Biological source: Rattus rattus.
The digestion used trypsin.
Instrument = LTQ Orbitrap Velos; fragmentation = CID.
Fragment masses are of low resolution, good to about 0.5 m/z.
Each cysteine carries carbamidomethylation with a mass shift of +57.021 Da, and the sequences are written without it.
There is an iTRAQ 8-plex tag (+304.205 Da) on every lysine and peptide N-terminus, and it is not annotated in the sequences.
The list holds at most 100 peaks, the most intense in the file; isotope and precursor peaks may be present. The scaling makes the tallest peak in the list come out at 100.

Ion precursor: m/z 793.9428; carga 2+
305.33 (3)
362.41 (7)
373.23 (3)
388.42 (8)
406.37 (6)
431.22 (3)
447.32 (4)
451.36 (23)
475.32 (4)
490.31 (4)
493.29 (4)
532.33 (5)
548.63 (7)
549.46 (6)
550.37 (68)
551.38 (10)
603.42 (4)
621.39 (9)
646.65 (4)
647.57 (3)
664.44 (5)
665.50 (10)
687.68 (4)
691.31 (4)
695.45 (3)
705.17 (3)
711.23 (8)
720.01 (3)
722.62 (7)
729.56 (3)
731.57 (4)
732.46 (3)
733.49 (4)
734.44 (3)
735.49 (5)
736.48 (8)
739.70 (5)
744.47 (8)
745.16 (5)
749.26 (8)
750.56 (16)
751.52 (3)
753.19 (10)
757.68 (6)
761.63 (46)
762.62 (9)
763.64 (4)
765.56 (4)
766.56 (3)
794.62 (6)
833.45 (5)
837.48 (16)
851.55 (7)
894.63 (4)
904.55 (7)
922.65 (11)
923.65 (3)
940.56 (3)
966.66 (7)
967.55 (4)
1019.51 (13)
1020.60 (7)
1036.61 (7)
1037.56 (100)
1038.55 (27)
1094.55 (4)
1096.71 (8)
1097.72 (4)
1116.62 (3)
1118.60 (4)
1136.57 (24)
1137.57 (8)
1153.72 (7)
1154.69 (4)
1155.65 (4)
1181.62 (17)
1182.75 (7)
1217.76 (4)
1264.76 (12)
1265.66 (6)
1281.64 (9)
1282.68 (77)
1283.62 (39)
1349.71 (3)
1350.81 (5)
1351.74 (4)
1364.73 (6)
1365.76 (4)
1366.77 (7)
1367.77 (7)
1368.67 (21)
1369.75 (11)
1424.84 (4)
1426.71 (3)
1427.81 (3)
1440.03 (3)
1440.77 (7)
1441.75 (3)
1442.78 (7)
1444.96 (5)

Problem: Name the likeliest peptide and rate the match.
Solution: TSQETADVK (99%)

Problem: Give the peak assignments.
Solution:
  451.36 y1
  550.37 y2
  665.50 y3
  736.48 y4
  837.48 y5
  966.66 y6
  1094.55 y7
  1181.62 y8
  406.37 b1
  493.29 b2
  621.39 b3
  750.56 b4
  851.55 b5
  922.65 b6
  1037.56 b7
  1136.57 b8
  475.32 b2-18
  603.42 b3-18
  733.49 b4-17
  833.45 b5-18
  904.55 b6-18
  1019.51 b7-18
  1118.60 b8-18
  551.38 y2 iso1
  751.52 b4 iso1
  923.65 b6 iso1
  967.55 y6 iso1
  1038.55 b7 iso1
  1137.57 b8 iso1
  1182.75 y8 iso1

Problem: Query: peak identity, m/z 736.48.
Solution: m/z 736.48 represents y4, namely the last 4 residues (ADVK), charge 1+.

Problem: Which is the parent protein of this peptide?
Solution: Nuclear pore complex protein Nup93 (Nup93, Q66HC5, Rattus norvegicus), residues 51 to 59.

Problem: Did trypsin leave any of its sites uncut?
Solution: No missed sites.

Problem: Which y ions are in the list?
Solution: y1, y2, y3, y4, y5, y6, y7 and y8.